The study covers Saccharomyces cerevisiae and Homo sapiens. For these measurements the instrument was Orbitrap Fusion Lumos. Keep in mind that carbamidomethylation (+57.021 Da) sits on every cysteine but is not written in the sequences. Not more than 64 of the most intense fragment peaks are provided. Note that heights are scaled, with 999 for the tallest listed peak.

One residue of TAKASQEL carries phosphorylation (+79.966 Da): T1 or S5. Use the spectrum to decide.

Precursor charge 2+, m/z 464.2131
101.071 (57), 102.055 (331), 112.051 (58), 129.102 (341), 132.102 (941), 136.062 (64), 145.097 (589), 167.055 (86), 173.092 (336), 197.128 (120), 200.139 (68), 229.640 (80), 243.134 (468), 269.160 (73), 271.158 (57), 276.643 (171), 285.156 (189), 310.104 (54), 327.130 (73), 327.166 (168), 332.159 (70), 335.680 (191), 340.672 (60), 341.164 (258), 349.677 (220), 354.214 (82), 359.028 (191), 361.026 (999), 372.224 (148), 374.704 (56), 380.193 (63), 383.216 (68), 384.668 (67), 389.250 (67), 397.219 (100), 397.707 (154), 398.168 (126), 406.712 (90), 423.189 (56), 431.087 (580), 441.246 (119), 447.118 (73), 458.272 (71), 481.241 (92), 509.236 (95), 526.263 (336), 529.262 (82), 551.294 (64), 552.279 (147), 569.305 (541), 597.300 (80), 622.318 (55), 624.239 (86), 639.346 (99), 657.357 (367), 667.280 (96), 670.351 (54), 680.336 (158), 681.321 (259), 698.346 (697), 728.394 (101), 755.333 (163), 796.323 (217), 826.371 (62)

S5 carries the modification: TAKAS[Phospho]QEL. When tested against b2+ at 173.092, b4+ at 372.224 and y6+ at 755.333, the placement at S5 holds and the placement at T1 does not.

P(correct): 99%
Assignments: immonium Q at 101.071 | immonium E at 102.055 | y1+ at 132.102 | a2+ at 145.097 | b2+ at 173.092 | internal AK at 200.139 | y2-H2O+ at 243.134 | b6-H3PO4++ at 285.156 | b7-H3PO4++ at 349.677 | b4-H2O+ at 354.214 | b4+ at 372.224 | b5-H3PO4+ at 441.246 | y5-H3PO4+ at 529.262 | b6-H3PO4+ at 569.305 | y6-H3PO4+ at 657.357 | b6+ at 667.280 | b7-H3PO4+ at 698.346 | y7-H3PO4+ at 728.394 | y6+ at 755.333 | b7+ at 796.323 | y7+ at 826.371